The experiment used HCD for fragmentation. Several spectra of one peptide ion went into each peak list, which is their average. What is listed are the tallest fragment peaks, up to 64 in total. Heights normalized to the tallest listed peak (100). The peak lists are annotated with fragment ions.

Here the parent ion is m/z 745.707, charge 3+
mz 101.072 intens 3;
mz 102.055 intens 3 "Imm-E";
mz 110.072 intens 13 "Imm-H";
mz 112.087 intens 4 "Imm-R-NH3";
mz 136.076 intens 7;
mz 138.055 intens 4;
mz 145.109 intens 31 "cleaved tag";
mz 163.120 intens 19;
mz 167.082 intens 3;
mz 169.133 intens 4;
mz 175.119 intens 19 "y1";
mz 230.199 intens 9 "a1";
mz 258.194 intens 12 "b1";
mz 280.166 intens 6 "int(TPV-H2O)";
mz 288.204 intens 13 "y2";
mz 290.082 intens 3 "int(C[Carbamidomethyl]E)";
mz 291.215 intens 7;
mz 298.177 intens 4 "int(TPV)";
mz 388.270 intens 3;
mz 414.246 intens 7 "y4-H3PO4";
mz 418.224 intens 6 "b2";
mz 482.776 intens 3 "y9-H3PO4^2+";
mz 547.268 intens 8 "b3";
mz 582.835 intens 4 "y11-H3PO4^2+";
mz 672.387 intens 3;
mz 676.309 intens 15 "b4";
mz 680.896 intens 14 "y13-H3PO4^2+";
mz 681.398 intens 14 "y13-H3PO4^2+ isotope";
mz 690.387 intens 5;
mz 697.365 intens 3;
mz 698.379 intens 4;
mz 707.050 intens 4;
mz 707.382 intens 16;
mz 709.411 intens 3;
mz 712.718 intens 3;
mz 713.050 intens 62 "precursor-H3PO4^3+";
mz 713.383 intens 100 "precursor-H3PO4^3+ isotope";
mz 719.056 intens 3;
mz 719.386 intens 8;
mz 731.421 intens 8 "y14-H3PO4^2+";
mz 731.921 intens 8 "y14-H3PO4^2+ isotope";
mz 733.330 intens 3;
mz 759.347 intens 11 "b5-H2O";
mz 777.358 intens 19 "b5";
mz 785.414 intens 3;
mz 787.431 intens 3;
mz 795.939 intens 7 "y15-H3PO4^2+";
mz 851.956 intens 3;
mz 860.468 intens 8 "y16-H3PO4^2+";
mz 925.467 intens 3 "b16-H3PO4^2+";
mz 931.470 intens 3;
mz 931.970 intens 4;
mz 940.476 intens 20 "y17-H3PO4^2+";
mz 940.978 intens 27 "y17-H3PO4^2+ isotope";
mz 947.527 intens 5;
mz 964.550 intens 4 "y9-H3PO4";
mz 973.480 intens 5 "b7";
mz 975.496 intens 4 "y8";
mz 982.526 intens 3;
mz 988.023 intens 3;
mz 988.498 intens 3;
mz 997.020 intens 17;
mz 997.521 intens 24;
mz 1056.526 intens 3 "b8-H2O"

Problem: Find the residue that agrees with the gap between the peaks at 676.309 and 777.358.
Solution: The step is 101.049; threonine (T) has residue mass 101.048 and matches it.

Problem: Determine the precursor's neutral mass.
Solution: With 1.00728 as the proton mass, (m/z − 1.00728) × 3 = 2234.099 Da.

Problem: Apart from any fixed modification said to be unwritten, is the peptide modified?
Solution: Yes. On the peptide: an iTRAQ 4-plex tag on the N-terminus, carbamidomethylation on C2 and phosphorylation on S16.

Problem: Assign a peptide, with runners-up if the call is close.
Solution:
#1 [iTRAQ4plex]-LC[Carbamidomethyl]EETPVTVSAVHRGS[Phospho]LR, probability 95%

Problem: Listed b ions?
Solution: b1, b2, b3, b4, b5 and b7.